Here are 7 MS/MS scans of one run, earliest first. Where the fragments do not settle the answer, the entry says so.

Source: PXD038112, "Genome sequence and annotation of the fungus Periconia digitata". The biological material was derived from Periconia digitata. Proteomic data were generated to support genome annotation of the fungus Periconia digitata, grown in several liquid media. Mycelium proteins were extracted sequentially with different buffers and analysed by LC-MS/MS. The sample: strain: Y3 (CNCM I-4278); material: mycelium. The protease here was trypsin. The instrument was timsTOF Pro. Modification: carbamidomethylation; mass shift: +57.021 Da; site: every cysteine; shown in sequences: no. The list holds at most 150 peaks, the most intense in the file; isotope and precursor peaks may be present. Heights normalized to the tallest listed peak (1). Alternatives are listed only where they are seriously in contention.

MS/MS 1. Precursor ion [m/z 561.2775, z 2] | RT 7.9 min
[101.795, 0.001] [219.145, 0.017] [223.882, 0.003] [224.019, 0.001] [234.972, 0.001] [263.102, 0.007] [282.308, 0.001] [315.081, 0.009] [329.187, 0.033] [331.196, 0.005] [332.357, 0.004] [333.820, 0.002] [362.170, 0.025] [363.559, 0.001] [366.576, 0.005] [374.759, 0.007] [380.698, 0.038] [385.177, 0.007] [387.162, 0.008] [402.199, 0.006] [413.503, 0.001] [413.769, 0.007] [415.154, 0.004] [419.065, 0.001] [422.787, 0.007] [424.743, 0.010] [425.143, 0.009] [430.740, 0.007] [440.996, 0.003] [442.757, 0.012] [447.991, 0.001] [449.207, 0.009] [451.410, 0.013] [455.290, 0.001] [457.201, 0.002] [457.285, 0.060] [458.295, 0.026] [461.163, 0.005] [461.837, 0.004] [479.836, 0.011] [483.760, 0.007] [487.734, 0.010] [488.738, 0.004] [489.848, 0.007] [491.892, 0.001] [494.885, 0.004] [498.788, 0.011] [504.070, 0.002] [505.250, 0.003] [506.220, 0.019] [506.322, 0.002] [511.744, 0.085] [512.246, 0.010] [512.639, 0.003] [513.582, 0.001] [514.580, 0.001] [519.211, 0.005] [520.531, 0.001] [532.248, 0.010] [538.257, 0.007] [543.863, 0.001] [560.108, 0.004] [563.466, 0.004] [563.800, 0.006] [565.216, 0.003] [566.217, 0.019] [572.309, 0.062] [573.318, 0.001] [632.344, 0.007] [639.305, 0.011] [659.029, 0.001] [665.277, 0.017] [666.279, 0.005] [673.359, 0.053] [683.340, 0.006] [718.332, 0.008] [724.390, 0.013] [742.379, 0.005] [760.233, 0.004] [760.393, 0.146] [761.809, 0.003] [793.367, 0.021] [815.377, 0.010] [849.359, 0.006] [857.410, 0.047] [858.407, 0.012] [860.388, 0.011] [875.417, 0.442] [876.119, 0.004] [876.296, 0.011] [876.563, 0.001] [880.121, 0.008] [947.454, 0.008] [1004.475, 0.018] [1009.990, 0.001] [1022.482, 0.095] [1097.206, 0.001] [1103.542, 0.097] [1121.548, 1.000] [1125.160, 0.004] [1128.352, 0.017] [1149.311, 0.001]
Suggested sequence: VFDSTDKPGR
Reliability: 0.99
Runners-up: none found
Calculated monoisotopic mass: 1120.5513 Da; Taxon: Periconia digitata
Fragment matches:
329.187	y3
457.285	y4
572.309	y5
673.359	y6
760.393	y7
380.698	y7++
875.417	y8
1022.482	y9
511.744	y9++
362.170	b3
665.277	b6
793.367	b7
742.379	y7-H2O
857.410	y8-H2O
1004.475	y9-H2O
219.145	a2
1121.548	precursor
263.102	int. FD
512.246	y9++ iso1
666.279	b6 iso1
858.407	y8-H2O iso1

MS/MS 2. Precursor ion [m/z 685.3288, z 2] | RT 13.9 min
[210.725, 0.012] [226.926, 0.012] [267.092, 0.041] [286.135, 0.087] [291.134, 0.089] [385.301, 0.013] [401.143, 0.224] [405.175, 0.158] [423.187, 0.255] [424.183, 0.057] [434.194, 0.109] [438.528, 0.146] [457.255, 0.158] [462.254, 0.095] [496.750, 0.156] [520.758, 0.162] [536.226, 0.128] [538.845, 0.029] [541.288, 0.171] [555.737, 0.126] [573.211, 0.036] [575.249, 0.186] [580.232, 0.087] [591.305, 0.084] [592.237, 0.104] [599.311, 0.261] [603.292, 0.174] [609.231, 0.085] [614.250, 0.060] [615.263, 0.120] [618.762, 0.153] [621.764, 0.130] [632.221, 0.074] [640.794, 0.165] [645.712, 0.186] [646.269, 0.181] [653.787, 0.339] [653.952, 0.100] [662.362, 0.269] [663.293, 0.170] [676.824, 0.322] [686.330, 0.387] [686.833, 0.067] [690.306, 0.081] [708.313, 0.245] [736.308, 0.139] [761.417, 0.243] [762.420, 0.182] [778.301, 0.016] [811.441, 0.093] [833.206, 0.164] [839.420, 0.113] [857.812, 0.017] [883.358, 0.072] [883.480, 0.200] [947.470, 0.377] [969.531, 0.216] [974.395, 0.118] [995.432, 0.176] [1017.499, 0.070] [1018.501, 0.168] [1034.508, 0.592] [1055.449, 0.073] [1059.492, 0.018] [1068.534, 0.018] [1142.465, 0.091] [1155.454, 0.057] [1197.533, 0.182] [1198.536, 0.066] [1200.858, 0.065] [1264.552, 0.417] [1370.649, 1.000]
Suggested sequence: ATYSGEVAESTVR
Reliability: 0.99
Runners-up: none found
Calculated monoisotopic mass: 1368.6521 Da; Taxon: Periconia digitata
Fragment matches:
591.305	y5
761.417	y7
947.470	y9
1034.508	y10
423.187	b4
708.313	b7
995.432	b10
1017.499	y10-NH3
405.175	b4-H2O
690.306	b7-H2O
676.824	precursor-NH3++
762.420	y7 iso1

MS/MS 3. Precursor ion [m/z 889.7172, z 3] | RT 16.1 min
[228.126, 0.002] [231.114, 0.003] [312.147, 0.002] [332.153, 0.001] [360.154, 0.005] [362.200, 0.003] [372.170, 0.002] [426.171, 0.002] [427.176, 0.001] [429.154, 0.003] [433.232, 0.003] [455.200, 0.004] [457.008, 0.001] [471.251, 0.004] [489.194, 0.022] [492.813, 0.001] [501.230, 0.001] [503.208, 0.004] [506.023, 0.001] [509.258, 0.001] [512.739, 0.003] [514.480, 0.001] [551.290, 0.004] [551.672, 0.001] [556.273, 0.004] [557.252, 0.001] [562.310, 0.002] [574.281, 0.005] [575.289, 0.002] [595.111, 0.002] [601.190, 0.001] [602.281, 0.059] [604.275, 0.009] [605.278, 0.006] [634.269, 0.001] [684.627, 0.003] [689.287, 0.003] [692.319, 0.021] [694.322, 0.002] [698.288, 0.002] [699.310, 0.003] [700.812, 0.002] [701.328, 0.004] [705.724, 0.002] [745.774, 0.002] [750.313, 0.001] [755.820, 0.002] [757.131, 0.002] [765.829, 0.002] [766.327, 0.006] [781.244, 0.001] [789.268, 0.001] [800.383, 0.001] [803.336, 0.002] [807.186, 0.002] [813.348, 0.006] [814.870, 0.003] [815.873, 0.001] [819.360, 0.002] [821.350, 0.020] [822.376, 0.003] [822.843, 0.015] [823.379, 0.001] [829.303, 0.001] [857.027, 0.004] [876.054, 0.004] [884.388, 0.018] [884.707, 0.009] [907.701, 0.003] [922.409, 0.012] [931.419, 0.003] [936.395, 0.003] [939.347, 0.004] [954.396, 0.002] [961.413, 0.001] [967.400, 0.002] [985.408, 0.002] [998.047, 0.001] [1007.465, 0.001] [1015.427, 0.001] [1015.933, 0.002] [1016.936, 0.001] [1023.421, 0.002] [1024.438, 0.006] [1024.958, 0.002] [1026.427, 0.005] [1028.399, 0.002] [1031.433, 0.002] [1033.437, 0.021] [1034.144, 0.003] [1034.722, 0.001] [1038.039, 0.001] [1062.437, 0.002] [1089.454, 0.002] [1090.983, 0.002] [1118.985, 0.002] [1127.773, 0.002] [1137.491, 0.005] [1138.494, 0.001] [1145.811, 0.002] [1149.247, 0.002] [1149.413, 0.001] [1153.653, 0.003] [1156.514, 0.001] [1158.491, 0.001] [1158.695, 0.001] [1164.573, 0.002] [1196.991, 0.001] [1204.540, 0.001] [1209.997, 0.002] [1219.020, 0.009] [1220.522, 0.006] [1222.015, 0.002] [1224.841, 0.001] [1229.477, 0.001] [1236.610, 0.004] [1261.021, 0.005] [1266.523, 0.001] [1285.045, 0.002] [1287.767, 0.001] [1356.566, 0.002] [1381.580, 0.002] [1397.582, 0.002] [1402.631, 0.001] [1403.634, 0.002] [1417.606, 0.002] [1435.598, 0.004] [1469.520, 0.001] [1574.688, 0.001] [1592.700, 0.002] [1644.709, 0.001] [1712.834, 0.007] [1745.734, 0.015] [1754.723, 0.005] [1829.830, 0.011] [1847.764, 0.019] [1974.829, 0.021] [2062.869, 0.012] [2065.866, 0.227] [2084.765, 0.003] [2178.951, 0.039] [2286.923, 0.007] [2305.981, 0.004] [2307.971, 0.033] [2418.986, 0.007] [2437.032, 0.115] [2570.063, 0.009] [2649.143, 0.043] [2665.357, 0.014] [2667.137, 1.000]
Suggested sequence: VMEELPTDDKNEENTTESGDASQK
Reliability: 0.90
Runners-up: none found
Calculated monoisotopic mass: 2666.1501 Da; Taxon: Periconia digitata
Fragment matches:
362.200	y3
433.232	y4
692.319	y7
821.350	y8
922.409	y9
1137.491	y11
1266.523	y12
698.288	y13++
819.360	y15++
2065.866	y19
1033.437	y19++
2178.951	y20
2307.971	y21
2437.032	y22
1219.020	y22++
231.114	b2
360.154	b3
489.194	b4
602.281	b5
800.383	b7
765.829	b13++
1644.709	b14
822.843	b14++
1745.734	b15
2062.869	b18
2305.981	b21
1196.991	b22++
1261.021	b23++
803.336	y8-H2O
689.287	y13-H2O++
1024.438	y19-H2O++
2418.986	y22-H2O
1209.997	y22-H2O++
1023.421	b18-NH3++
2667.137	precursor
501.230	int. KNEE
557.252	int. PTDDK
1138.494	y11 iso1

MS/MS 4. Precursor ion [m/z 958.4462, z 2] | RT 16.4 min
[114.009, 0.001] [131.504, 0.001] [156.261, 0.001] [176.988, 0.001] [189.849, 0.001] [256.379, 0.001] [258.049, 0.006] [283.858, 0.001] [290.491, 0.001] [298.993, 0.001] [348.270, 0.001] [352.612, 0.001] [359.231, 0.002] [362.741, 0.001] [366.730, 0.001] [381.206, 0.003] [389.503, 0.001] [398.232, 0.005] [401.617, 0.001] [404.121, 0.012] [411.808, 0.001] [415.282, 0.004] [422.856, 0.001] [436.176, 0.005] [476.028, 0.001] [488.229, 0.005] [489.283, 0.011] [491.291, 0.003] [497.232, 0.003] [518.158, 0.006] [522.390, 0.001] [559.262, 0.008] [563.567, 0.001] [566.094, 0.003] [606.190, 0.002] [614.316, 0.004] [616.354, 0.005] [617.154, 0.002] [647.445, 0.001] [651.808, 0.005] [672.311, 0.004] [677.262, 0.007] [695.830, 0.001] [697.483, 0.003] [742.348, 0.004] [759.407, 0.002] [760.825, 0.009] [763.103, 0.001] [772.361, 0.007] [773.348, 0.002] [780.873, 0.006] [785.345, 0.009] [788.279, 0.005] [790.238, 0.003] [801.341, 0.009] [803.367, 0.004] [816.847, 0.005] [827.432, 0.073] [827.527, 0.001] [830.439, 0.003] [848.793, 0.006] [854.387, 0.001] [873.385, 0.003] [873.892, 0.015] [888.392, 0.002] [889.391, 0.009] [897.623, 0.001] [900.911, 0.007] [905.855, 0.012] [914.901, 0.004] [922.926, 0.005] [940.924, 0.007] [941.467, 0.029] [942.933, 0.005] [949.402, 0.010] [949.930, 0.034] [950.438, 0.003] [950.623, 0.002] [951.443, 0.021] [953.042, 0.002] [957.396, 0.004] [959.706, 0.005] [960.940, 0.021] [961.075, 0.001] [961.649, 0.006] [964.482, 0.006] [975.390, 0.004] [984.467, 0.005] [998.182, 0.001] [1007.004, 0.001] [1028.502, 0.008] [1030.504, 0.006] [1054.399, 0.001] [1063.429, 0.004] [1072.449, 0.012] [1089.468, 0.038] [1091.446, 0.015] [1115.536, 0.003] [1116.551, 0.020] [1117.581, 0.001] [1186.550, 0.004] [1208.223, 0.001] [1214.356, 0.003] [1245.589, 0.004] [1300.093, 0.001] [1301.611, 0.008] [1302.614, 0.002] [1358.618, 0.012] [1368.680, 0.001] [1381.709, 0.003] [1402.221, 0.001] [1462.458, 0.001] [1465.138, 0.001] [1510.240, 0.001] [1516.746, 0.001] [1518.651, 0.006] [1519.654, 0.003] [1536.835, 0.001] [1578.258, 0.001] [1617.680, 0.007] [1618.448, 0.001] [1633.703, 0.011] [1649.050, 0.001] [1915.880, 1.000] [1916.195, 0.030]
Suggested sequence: VALNCGGESSNPNQEALR
Reliability: 0.60
Runners-up: none of these [0.40]
Fragment matches:
827.432	y7
941.467	y8
1028.502	y9
1115.536	y10
1301.611	y12
1358.618	y13
1518.651	y14
816.847	y15++
873.385	y16++
398.232	b4
672.311	b7
801.341	b8
888.392	b9
1089.468	b11
381.206	b4-NH3
1072.449	b11-NH3
949.930	precursor-NH3++
950.438	precursor-NH3++ iso1
1302.614	y12 iso1
1519.654	y14 iso1

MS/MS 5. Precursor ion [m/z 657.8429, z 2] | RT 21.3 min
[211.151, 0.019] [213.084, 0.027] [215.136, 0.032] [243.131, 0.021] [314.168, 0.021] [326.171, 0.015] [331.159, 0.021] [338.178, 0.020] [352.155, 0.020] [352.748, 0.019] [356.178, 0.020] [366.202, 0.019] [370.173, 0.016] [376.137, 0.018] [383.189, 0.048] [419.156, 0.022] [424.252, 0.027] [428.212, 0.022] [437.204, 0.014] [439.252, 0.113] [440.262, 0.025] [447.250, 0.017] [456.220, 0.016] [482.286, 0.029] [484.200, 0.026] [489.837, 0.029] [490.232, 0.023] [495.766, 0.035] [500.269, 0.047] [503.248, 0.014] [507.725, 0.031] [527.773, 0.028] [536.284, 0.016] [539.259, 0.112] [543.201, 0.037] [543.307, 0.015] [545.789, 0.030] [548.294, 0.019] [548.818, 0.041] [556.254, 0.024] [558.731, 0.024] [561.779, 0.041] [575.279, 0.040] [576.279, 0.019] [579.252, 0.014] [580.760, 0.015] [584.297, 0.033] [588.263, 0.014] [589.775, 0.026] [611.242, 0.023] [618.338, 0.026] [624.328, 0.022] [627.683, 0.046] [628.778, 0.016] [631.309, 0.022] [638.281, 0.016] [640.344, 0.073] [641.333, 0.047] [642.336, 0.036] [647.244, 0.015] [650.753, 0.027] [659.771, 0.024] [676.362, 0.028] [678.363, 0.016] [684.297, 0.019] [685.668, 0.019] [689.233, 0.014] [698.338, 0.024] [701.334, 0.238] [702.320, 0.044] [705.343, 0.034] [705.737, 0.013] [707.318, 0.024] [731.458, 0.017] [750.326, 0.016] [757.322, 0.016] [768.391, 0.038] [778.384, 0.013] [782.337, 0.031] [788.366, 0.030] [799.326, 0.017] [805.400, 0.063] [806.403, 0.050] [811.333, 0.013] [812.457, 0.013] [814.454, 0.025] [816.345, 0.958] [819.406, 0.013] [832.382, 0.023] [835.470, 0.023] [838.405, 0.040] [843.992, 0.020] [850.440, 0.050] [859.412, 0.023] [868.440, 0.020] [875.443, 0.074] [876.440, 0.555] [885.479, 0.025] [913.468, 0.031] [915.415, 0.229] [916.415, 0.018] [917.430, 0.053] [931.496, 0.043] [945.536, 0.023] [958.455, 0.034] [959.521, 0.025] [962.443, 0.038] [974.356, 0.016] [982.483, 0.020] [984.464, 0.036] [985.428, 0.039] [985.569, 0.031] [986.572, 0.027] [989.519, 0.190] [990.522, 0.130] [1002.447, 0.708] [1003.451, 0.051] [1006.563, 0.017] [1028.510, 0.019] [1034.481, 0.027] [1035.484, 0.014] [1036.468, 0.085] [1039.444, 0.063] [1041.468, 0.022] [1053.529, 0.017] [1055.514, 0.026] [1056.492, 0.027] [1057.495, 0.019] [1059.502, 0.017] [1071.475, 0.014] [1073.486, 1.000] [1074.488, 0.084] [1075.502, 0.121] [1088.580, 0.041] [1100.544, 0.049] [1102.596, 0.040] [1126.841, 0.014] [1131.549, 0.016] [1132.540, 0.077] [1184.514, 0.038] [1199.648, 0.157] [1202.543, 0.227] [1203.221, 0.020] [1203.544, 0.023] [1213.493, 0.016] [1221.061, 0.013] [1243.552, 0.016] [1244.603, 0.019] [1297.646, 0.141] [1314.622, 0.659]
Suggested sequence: DPLLAEQTVSNK
Reliability: 0.99
Runners-up: none found
Calculated monoisotopic mass: 1313.6827 Da; Taxon: Periconia digitata
Fragment matches:
447.250	y4
548.294	y5
676.362	y6
805.400	y7
876.440	y8
989.519	y9
1102.596	y10
1199.648	y11
213.084	b2
326.171	b3
439.252	b4
868.440	b8
331.159	y3-NH3
788.366	y7-NH3
859.412	y8-NH3
850.440	b8-H2O
806.403	y7 iso1
990.522	y9 iso1
Further peaks fit a co-eluting peptide: LEASVDYYEAR/2 at m/z 658.30, with b2 243.131, b3 314.168, b5 500.269, y6 816.345, y7 915.415, y8 1002.447, y9 1073.486

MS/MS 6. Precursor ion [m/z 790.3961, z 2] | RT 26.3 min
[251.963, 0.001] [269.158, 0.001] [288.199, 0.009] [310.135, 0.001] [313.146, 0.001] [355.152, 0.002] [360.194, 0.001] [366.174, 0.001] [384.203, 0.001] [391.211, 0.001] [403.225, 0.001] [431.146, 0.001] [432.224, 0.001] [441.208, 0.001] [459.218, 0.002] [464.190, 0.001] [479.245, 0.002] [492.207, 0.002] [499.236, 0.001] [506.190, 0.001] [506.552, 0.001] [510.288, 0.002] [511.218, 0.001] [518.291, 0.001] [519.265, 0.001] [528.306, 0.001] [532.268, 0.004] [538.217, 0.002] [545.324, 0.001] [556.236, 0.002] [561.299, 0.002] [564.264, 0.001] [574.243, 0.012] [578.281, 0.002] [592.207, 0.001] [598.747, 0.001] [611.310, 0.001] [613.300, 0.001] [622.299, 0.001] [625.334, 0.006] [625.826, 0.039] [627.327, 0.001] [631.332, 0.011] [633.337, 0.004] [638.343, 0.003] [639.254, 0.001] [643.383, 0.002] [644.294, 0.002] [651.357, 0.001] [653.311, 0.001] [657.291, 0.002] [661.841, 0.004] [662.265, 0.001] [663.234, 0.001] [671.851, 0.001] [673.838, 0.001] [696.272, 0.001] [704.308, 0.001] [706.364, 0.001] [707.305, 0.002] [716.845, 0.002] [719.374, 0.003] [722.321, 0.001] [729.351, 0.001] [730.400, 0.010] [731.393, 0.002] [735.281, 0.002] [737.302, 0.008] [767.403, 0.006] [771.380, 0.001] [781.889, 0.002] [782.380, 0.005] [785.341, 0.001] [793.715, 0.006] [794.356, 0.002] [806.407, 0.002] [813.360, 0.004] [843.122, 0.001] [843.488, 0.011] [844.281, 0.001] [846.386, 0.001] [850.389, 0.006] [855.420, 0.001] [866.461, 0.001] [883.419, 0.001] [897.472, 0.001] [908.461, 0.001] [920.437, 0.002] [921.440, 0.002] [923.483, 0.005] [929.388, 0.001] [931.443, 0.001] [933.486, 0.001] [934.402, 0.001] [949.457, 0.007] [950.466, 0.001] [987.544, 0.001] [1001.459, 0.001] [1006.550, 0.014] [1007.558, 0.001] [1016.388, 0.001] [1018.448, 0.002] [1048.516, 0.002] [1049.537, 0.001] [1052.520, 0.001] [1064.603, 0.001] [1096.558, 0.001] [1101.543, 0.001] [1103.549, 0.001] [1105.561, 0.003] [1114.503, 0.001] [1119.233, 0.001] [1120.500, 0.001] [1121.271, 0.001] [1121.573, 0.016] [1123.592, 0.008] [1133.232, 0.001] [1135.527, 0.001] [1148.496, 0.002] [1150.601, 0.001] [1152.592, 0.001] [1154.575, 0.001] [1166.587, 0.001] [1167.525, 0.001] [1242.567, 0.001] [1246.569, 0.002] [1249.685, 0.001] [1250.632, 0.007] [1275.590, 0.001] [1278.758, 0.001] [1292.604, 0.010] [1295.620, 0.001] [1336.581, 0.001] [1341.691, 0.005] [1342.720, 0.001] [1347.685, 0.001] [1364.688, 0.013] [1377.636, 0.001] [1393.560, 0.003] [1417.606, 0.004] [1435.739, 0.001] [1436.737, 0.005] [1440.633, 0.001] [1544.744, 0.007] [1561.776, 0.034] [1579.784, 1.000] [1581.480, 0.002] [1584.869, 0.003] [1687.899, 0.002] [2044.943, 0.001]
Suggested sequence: GSADKDYLVVEDIR
Reliability: 0.90
Runners-up: none found
Calculated monoisotopic mass: 1578.7890 Da; Taxon: Periconia digitata
Fragment matches:
288.199	y2
403.225	y3
532.268	y4
631.332	y5
730.400	y6
843.488	y7
1006.550	y8
1121.573	y9
561.299	y9++
1249.685	y10
625.334	y10++
1364.688	y11
1435.739	y12
459.218	b5
574.243	b6
737.302	b7
850.389	b8
949.457	b9
1048.516	b10
1292.604	b12
1103.549	y9-H2O
1347.685	y11-NH3
673.838	y11-H2O++
441.208	b5-H2O
556.236	b6-H2O
931.443	b9-H2O
781.889	precursor-NH3++
1579.784	precursor
950.466	b9 iso1
1007.558	y8 iso1

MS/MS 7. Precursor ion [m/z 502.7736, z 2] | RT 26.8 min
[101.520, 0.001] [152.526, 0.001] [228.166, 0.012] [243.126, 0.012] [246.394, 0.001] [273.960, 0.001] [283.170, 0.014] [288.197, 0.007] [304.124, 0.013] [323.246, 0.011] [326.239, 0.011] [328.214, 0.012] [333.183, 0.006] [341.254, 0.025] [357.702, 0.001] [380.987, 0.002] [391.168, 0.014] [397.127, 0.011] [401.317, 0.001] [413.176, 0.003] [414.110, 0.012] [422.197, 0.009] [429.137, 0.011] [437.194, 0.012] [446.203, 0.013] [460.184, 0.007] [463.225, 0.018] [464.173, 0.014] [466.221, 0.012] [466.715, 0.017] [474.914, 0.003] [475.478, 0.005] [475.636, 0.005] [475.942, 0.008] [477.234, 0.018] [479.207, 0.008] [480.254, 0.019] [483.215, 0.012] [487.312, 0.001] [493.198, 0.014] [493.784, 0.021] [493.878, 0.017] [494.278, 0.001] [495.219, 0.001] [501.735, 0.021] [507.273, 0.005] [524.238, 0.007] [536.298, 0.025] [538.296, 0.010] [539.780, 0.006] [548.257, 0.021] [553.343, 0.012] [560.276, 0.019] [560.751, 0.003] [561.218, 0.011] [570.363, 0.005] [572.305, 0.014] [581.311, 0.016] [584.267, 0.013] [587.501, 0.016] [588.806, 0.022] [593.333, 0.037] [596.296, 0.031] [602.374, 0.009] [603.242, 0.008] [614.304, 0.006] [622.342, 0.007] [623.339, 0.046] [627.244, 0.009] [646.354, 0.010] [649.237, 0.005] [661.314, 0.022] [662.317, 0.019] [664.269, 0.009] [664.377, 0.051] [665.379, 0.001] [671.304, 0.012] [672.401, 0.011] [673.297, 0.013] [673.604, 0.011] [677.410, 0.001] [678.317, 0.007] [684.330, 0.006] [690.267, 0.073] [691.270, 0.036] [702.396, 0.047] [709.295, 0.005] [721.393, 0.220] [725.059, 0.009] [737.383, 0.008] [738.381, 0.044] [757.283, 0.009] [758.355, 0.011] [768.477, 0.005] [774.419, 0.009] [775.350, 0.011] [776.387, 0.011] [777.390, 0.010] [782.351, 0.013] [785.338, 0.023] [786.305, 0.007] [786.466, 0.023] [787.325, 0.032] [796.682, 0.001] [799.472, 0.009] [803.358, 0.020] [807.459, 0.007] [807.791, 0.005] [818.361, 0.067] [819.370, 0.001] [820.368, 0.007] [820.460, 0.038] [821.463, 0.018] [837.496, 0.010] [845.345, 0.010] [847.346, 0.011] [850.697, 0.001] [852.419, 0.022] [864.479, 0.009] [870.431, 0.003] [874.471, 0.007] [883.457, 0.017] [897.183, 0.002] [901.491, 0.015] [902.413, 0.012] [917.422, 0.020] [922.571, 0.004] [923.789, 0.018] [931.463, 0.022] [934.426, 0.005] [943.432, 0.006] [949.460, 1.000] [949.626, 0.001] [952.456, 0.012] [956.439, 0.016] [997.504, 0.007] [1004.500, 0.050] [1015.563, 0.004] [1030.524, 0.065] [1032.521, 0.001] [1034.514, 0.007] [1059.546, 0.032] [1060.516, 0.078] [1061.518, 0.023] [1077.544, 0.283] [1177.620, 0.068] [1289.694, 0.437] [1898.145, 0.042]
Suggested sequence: SPVGAIFGTR
Reliability: 0.90
Runners-up: none found
Calculated monoisotopic mass: 1003.5451 Da; Taxon: Periconia digitata
Fragment matches:
333.183	y3
480.254	y4
593.333	y5
664.377	y6
721.393	y7
820.460	y8
463.225	y4-NH3
646.354	y6-H2O
665.379	y6 iso1
821.463	y8 iso1